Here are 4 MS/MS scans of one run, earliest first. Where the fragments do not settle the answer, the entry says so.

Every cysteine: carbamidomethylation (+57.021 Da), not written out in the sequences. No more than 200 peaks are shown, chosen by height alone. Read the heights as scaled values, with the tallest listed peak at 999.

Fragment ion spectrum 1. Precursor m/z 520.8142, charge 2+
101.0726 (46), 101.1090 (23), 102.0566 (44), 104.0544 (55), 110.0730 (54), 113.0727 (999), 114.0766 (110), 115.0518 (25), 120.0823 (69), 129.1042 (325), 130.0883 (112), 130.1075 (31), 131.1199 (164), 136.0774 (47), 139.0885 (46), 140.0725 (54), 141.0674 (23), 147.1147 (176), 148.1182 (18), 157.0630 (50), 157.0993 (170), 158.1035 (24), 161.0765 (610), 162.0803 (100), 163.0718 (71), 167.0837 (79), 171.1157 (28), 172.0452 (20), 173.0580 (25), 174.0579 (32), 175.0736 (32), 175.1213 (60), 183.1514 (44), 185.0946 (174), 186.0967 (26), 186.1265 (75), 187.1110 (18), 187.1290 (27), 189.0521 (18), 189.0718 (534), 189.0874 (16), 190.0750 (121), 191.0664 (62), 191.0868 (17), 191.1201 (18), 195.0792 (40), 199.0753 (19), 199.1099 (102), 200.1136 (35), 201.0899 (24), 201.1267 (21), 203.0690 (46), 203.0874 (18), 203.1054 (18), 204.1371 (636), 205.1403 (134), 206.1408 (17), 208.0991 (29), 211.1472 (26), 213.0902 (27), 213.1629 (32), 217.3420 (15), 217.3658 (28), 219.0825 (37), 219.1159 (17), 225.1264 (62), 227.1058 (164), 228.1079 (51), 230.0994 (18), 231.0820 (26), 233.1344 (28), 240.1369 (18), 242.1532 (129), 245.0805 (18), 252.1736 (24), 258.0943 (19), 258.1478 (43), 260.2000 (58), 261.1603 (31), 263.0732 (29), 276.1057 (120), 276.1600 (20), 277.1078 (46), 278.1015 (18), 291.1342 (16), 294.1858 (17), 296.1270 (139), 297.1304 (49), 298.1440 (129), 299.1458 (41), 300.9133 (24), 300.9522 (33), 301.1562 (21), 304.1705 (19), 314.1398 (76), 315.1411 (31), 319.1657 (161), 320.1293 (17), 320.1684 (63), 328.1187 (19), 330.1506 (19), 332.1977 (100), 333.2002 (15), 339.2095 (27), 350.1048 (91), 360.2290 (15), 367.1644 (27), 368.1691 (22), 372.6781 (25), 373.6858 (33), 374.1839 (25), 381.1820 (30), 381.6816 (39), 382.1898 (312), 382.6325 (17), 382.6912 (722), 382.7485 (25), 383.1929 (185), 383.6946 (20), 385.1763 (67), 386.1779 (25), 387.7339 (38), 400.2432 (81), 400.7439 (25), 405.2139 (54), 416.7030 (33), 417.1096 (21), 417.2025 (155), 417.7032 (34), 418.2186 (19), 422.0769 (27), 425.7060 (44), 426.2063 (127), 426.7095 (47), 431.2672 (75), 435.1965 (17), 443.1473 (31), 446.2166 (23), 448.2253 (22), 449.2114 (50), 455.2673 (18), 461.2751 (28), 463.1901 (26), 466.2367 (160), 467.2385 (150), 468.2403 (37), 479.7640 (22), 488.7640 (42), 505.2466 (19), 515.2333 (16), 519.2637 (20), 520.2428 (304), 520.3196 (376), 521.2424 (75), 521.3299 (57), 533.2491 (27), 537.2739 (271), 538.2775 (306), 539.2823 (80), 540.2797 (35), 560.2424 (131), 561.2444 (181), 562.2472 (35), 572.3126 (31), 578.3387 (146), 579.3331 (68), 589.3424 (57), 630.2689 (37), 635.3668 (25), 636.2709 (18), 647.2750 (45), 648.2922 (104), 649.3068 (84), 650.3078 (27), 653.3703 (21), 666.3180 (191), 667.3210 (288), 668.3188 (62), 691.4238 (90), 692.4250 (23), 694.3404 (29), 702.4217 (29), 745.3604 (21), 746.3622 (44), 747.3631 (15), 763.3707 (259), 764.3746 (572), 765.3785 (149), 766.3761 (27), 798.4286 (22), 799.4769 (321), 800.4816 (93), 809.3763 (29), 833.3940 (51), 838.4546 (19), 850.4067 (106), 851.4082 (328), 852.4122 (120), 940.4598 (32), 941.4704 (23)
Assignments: none
Peptide matches: unidentified

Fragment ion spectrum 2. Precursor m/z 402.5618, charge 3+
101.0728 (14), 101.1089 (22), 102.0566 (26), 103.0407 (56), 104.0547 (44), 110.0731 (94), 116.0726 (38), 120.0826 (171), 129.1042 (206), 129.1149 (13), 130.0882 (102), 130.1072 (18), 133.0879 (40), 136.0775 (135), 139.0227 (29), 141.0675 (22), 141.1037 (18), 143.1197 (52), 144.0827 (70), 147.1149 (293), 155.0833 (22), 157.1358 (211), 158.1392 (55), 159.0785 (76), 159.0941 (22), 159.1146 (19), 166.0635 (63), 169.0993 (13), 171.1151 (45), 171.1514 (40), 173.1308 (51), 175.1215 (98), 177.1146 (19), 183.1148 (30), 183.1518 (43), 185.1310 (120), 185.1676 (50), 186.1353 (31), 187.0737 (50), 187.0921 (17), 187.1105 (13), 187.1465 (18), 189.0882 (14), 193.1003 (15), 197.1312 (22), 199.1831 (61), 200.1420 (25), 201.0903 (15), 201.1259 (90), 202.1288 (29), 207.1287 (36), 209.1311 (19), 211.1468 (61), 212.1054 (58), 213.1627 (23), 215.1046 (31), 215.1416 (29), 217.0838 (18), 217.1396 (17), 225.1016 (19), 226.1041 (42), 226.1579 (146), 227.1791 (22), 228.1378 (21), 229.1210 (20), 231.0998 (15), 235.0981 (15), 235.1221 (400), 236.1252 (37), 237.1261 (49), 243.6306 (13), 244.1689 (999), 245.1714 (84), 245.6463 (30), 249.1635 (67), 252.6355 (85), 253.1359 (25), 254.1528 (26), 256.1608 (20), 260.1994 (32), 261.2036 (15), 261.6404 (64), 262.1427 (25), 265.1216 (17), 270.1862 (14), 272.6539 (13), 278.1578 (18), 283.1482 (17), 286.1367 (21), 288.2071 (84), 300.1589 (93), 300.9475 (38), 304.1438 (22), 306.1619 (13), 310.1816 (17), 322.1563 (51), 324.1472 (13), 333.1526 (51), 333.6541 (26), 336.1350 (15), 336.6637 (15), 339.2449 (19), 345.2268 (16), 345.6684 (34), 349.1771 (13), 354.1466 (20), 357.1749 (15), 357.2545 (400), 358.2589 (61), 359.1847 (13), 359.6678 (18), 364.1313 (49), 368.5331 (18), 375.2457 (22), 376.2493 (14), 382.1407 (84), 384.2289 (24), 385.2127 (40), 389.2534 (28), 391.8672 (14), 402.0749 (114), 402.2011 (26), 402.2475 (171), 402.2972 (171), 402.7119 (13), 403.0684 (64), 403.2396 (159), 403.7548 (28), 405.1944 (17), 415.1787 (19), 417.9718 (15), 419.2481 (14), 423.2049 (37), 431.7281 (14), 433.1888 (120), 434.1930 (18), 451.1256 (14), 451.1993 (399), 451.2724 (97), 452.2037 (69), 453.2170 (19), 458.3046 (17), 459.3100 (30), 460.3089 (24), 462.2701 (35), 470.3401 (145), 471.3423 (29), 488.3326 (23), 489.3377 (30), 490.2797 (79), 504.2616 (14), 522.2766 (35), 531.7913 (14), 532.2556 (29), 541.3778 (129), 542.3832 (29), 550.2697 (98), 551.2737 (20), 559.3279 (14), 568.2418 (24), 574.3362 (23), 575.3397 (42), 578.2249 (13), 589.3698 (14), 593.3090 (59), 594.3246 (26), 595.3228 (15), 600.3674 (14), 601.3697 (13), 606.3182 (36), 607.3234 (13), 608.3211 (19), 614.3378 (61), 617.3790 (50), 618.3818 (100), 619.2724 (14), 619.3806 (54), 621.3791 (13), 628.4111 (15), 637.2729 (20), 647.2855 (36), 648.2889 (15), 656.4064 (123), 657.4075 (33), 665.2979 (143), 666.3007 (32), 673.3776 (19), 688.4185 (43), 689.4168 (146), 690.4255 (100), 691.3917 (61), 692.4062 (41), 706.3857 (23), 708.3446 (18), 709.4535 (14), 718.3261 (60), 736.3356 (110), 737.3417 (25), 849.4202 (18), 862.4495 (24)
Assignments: none
Peptide matches: no peptide assigned

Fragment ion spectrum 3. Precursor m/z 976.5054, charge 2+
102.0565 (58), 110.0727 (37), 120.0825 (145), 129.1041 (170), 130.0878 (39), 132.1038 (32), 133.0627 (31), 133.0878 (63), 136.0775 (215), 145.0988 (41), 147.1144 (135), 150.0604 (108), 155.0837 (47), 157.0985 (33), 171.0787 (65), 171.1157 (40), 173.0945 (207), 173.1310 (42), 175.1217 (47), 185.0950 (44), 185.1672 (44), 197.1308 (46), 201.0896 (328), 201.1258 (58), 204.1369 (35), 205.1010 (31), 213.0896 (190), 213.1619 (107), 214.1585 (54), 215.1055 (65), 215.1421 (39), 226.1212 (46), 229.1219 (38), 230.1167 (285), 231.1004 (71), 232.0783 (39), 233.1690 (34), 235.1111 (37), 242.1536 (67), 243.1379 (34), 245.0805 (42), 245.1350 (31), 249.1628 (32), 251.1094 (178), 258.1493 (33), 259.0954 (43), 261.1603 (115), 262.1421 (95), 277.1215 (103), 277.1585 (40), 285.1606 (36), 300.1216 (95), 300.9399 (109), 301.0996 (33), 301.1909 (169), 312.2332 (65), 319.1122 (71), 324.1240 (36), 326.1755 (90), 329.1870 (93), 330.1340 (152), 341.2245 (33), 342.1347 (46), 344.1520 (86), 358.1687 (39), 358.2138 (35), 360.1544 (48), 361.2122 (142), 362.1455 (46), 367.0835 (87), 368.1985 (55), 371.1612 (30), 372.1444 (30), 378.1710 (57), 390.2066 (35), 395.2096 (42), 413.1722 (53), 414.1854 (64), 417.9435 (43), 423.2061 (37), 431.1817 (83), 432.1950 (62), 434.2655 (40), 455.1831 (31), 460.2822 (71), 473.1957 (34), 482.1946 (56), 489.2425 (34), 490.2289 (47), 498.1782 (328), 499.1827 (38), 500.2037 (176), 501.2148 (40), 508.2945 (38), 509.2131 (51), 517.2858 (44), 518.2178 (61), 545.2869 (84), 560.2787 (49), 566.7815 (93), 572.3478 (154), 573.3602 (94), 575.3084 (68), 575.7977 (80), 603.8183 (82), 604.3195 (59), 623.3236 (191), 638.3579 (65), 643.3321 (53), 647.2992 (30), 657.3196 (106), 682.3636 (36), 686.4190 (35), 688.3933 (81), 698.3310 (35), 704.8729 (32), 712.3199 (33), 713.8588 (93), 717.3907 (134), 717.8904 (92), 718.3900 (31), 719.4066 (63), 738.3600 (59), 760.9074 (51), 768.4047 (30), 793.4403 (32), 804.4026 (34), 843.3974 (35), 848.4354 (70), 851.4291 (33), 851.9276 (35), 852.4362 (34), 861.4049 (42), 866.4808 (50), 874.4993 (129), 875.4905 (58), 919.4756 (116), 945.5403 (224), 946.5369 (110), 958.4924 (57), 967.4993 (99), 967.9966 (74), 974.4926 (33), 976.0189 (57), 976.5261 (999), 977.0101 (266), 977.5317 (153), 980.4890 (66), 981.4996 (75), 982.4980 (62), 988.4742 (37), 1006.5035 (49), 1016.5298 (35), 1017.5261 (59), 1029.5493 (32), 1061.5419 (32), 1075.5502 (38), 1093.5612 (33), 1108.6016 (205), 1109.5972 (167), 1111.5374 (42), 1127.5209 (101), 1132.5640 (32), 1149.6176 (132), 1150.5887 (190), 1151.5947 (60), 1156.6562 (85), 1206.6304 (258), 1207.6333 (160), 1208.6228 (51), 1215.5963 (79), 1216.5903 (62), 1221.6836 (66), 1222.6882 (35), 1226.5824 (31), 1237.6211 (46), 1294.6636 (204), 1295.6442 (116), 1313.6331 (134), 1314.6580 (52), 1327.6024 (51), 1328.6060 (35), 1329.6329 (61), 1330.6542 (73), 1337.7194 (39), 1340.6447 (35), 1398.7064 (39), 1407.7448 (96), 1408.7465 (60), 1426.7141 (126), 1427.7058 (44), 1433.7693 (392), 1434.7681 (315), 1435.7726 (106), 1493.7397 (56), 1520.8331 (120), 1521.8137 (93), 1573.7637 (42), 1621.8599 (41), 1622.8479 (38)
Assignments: 147.11 y(1); 262.14 y(2); 361.21 y(3); 460.28 y(4); 688.39 y(6); 874.50 y(8); 945.54 y(9); 1108.60 y(10); 1221.68 y(11); 1433.77 y(13); 717.39 y(13)^2; 760.91 y(14)^2; 1621.86 y(15); 201.09 b(2); 330.13 b(3); 431.18 b(4); 518.22 b(5); 129.10 y(1)-18; 130.09 y(1)-17; 413.17 b(4)-18; 500.20 b(5)-18; 173.09 a(2); 258.15 internal ASV; 300.12 internal SPD; 312.23 internal LVV; 326.18 internal PDL; 489.24 internal PDLY; 560.28 internal PDLYA; 102.06 imm E; 136.08 imm Y; 717.89 y(13)^2 13C; 718.39 y(13)^2 13C2; 946.54 y(9) 13C; 1109.60 y(10) 13C; 1222.69 y(11) 13C; 1434.77 y(13) 13C; 1435.77 y(13) 13C2
Peptide matches:
1. AEETSPDLYASVDLVVDK as its M+1 isotope	fairly high, 90%

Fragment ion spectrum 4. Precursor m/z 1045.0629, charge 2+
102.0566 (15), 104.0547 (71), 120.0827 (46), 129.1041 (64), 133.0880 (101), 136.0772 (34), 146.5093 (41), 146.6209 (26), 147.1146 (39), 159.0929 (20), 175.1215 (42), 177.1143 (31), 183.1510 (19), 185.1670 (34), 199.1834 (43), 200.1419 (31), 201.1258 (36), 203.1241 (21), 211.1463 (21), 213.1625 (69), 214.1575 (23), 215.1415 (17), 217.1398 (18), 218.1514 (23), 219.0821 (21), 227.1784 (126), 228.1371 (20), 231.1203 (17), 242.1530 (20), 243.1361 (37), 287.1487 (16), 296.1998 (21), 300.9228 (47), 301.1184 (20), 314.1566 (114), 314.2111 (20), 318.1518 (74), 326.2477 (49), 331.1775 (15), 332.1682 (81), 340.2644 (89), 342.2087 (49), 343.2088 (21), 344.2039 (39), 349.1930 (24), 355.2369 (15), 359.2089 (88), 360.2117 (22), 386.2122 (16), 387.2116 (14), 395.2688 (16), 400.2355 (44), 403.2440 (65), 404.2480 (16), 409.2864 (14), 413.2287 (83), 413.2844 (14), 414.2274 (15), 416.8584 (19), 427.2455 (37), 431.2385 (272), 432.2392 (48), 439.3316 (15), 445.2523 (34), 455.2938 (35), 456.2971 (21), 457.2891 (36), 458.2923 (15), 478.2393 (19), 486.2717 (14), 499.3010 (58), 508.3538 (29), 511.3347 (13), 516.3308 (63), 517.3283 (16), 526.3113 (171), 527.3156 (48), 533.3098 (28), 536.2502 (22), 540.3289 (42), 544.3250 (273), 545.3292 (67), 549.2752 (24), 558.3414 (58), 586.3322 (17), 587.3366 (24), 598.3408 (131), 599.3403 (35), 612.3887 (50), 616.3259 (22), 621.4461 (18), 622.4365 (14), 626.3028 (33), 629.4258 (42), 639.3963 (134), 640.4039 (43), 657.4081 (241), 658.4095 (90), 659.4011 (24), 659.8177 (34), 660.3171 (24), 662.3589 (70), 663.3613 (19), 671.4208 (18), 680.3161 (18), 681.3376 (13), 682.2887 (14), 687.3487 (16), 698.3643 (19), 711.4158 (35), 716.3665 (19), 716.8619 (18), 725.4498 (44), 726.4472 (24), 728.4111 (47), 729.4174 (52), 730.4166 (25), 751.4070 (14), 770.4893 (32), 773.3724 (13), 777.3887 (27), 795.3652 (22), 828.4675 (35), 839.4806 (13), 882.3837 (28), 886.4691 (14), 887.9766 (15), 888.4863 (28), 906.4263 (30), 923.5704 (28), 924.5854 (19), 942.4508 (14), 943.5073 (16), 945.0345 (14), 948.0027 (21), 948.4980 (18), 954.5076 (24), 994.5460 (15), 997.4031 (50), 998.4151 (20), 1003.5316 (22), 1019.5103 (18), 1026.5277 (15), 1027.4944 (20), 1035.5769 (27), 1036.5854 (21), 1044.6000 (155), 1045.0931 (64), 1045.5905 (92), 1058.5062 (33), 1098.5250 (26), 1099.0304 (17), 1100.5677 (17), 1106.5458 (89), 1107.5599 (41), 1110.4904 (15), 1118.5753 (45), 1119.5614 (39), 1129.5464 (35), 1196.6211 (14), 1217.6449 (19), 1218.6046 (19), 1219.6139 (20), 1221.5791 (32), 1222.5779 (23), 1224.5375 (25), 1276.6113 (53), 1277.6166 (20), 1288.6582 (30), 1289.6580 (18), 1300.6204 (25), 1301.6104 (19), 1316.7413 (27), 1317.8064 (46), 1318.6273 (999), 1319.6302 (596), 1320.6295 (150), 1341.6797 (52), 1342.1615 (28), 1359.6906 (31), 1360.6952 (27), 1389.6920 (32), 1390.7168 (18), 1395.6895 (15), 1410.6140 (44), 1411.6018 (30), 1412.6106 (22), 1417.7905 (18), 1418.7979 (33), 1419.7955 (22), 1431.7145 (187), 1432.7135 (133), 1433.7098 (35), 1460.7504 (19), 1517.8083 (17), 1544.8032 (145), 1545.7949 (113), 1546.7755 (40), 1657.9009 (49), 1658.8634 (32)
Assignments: none
Peptide matches: no confident match

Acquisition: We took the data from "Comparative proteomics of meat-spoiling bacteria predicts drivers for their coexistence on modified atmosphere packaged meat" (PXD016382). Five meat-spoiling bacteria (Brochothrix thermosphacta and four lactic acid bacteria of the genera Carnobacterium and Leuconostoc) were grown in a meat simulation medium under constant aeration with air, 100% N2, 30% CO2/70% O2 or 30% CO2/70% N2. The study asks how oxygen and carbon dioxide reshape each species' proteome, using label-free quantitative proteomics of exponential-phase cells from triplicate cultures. The sample: material: bacterial cells; medium: meat simulation medium; time: exponential growth phase. Proteins were proteolysed with trypsin. MS2 spectra: HCD, acquired on Q Exactive HF-X.